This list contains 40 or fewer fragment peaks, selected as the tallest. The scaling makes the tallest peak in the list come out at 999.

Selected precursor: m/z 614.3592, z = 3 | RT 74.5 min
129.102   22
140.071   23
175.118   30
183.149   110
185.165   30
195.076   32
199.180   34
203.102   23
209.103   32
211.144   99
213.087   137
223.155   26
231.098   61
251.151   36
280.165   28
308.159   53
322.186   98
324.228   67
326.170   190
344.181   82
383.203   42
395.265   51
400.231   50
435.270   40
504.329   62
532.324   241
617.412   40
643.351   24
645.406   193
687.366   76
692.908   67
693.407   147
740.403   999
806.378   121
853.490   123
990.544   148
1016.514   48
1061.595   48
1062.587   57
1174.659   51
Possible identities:
1) ETLIPILAHIPGSVPQR, 0.99
Mods: none
Precursor mass error: -0.7 ppm
Taxon: Sordaria macrospora
Matched peaks:
129.102   22 = unknown
140.071   23 = unknown
175.118   30 = y1
183.149   110 = int(IP-CO)
185.165   30 = unknown
195.076   32 = unknown
199.180   34 = unknown
203.102   23 = a2
209.103   32 = int(AH)
211.144   99 = int(IP)
213.087   137 = b2-H2O
223.155   26 = int(HI-CO)
231.098   61 = b2
251.151   36 = int(HI)
280.165   28 = unknown
308.159   53 = unknown
322.186   98 = int(LAH)
324.228   67 = int(LIP)
326.170   190 = b3-H2O
344.181   82 = b3
383.203   42 = y3-NH3
395.265   51 = int(PILA)
400.231   50 = y3
435.270   40 = int(ILAH)
504.329   62 = unknown
532.324   241 = int(PILAH)
617.412   40 = unknown
643.351   24 = y6
645.406   193 = int(PILAHI)
687.366   76 = unknown
692.908   67 = y13²⁺
693.407   147 = unknown
740.403   999 = y7
806.378   121 = unknown
853.490   123 = y8
990.544   148 = y9
1016.514   48 = unknown
1061.595   48 = y10
1062.587   57 = unknown
1174.659   51 = y11

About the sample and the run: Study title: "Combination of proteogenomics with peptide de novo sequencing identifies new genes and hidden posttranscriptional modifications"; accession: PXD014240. This one is from Sordaria macrospora. Recorded for this sample: strain: R19027 (wild type); genotype: wild type; genome: PRJNA391581; material: mycelium; time: 7 days; medium: BMM liquid medium; method: trypsin digestion, pH 8. The peptides result from digestion with trypsin.